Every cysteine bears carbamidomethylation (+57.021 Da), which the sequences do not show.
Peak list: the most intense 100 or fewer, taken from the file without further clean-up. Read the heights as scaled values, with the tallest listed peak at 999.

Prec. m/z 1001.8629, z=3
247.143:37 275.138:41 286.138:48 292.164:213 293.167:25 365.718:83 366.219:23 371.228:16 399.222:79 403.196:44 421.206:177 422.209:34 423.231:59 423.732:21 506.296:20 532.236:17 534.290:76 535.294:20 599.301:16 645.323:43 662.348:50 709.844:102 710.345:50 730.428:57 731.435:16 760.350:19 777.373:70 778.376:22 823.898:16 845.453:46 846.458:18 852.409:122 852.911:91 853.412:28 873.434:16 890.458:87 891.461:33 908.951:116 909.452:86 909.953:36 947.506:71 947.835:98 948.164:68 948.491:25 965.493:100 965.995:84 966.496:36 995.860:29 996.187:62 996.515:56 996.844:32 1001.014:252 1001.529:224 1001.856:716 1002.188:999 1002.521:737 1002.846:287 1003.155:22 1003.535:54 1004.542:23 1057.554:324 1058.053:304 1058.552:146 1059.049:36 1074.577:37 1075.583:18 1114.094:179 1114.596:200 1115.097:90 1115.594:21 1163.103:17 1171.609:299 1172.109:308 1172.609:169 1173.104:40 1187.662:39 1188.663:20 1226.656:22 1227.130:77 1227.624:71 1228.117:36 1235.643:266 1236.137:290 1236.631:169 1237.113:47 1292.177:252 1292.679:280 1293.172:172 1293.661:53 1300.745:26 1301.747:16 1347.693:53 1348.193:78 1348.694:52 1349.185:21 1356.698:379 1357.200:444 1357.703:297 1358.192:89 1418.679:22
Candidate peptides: {"YKELQDIIAILGLDELSEDDRQTVAR": "99%"}
Modified residues: none; Chemical formula: C130H215N35O46; Error: +3.6 ppm; Bond coverage: 15 of 25
Ion assignments: b2-NH3 at 275.138, GLD internal at 286.138, b2 at 292.164, b2 13C at 293.167, y6++ at 365.718, y6++ 13C at 366.219, KEL internal at 371.228, LGLD internal at 399.222, b3-H2O at 403.196, b3 at 421.206, b3 13C at 422.209, y7++ at 423.231, y7++ 13C at 423.732, a4 at 506.296, b4 at 534.290, b4 13C at 535.294, y11++ at 645.323, b5 at 662.348, y12++ at 709.844, y12++ 13C at 710.345, y6 at 730.428, y6 13C at 731.435, b6-NH3 at 760.350, b6 at 777.373, b6 13C at 778.376, y14++ at 823.898, y7 at 845.453, y7 13C at 846.458, y15++ at 852.409, y15++ 13C at 852.911, y15++ 13C2 at 853.412, b7-NH3 at 873.434, b7 at 890.458, b7 13C at 891.461, y16++ at 908.951, y16++ 13C at 909.452, y16++ 13C2 at 909.953, y25+++ at 947.506, y25+++ 13C at 947.835, y25+++ 13C2 at 948.164, y25+++ 13C3 at 948.491, y17++ at 965.493, y17++ 13C at 965.995, y17++ 13C2 at 966.496, parent-H2O+++ at 995.860, parent-NH3+++ at 996.187, parent-NH3+++ 13C at 996.515, parent-NH3+++ 13C2 at 996.844, parent+++ at 1001.856, parent+++ 13C at 1002.188, parent+++ 13C2 at 1002.521, y19++ at 1057.554, y19++ 13C at 1058.053, y19++ 13C2 at 1058.552, y19++ 13C3 at 1059.049, b9 at 1074.577, b9 13C at 1075.583, y20++ at 1114.094, y20++ 13C at 1114.596, y20++ 13C2 at 1115.097, y20++ 13C3 at 1115.594, y21-NH3++ at 1163.103, y21++ at 1171.609, y21++ 13C at 1172.109, y21++ 13C2 at 1172.609, y21++ 13C3 at 1173.104, b10 at 1187.662, b10 13C at 1188.663, y22-NH3++ at 1227.130, y22-NH3++ 13C at 1227.624, y22-NH3++ 13C2 at 1228.117, y22++ at 1235.643, y22++ 13C at 1236.137, y22++ 13C2 at 1236.631, y23++ at 1292.177, y23++ 13C at 1292.679, y23++ 13C2 at 1293.172, b11 at 1300.745, b11 13C at 1301.747, y24-H2O++ at 1347.693, y24-H2O++ 13C at 1348.193, y24-H2O++ 13C2 at 1348.694, y24-H2O++ 13C3 at 1349.185, y24++ at 1356.698, y24++ 13C at 1357.200, y24++ 13C2 at 1357.703, y12 at 1418.679

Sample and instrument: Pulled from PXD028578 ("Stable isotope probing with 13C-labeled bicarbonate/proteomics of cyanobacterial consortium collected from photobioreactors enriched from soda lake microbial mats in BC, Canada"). The biological material was derived from Phormidium sp. OSCR. Experimental condition: material: cell pellet; treatment: 13C-bicarbonate (2% 13C); setting: stirred photobioreactor, 16:8 h light:dark. Peptides were generated by digestion with trypsin. Instrument and fragmentation method: Q Exactive, HCD.